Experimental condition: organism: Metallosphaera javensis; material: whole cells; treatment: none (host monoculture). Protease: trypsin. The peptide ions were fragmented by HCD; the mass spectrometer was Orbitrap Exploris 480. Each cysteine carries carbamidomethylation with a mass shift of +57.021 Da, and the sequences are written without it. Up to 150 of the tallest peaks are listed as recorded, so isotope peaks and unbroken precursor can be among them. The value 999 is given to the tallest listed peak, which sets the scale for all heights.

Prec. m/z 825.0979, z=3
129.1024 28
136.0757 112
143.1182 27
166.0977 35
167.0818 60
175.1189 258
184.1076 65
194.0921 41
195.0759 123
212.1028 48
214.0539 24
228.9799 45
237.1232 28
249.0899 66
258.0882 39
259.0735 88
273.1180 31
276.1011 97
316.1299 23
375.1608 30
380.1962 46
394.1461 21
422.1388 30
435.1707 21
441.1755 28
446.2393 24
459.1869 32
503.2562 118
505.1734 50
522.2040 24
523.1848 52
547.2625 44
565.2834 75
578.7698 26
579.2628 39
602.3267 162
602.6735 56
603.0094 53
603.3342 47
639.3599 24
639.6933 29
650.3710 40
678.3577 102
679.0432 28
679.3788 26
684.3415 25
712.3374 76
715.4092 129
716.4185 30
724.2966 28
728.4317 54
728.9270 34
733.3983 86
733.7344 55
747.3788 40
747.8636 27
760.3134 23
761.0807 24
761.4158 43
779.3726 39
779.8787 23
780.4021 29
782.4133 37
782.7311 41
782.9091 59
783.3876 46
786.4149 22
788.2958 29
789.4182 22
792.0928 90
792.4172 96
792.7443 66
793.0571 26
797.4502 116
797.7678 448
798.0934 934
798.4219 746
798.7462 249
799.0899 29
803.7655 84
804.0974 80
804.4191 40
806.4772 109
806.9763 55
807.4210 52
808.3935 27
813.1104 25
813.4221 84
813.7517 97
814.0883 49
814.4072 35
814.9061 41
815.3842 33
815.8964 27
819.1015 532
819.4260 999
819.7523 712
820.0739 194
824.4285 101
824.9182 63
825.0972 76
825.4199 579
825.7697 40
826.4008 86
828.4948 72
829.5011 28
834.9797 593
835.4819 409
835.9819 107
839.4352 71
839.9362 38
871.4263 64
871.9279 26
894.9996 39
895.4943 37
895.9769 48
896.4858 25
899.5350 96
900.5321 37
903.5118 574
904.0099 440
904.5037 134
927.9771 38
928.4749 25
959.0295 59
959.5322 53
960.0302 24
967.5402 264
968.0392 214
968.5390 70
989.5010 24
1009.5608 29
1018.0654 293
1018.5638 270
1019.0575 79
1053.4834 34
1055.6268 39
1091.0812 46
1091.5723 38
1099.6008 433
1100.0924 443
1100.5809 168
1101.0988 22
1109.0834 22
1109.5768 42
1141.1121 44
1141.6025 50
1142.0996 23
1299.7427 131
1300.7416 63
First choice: QM[+15.9949]YTQHGGVRPFGVALIVGGVDR, high, 99%
Elemental formula: C109H173N33O31S
Mass error: +0.9 ppm
Matched intensity: 52%
Bonds covered: 17 of 22
Observed mass: 2472.272 Da
What each peak is:
- 819.4260: precursor-17^3
- 834.9797: y(17)^2
- 903.5118: y(18)^2
- 819.1015: precursor-18^3
- 904.0099: y(18)^2 13C
- 1099.6008: y(21)^2
- 835.4819: y(17)^2 13C
- 1018.0654: y(20)^2
- 1018.5638: y(20)^2 13C
- 967.5402: y(19)^2
- 175.1189: y(1)
- 968.0392: y(19)^2 13C
- 602.3267: y(6)
- 904.5037: y(18)^2 13C2
- 1299.7427: y(13)
- 715.4092: y(7)
- 503.2562: y(5)
- 136.0757: Y immonium
- 806.4772: y(16)^2
- 835.9819: y(17)^2 13C2
- 276.1011: b(2)
- 899.5350: y(9)
- 259.0735: b(2)-17
- 733.3983: y(21)^3
- 803.7655: precursor-64^3
- 804.0974: precursor-64^3 13C
- 1019.0575: y(20)^2 13C2
- 825.0972: precursor^3
- 828.4948: y(8)
- 968.5390: y(19)^2 13C2
- 871.4263: b(16)-17^2
- 1300.7416: y(13) 13C
- 959.0295: y(19)-17^2
- 806.9763: y(16)^2 13C
- 733.7344: y(21)^3 13C
- 728.4317: y(14)^2
- 959.5322: y(19)-17^2 13C
- 523.1848: b(4)-17
- 212.1028: b(2)-64
- 603.3342: y(6) 13C
- 1091.0812: y(21)-17^2
- 814.9061: b(15)-18^2 13C
- 650.3710: y(13)^2
- 779.3726: b(14)-17^2
- 1055.6268: y(11)
- 894.9996: y(18)-17^2
- 579.2628: b(10)-17^2
- 258.0882: b(2)-18
- 927.9771: b(17)-17^2
- 900.5321: y(9) 13C
- 895.4943: y(18)-17^2 13C
- 782.4133: y(22)^3
- 814.4072: b(15)-18^2
- 728.9270: y(14)^2 13C
- 273.1180: y(2)-17
- 422.1388: b(3)-17
- 716.4185: y(7) 13C
- 1009.5608: y(20)-17^2
- 788.2958: b(6)-17
- 679.0432: y(20)^3
- 829.5011: y(8) 13C
- 871.9279: b(16)-17^2 13C
- 679.3788: y(20)^3 13C
- 578.7698: b(10)-18^2
- 928.4749: b(17)-17^2 13C
- 522.2040: b(4)-18
- 960.0302: y(19)-17^2 13C2
- 446.2393: y(4)
- 779.8787: b(14)-17^2 13C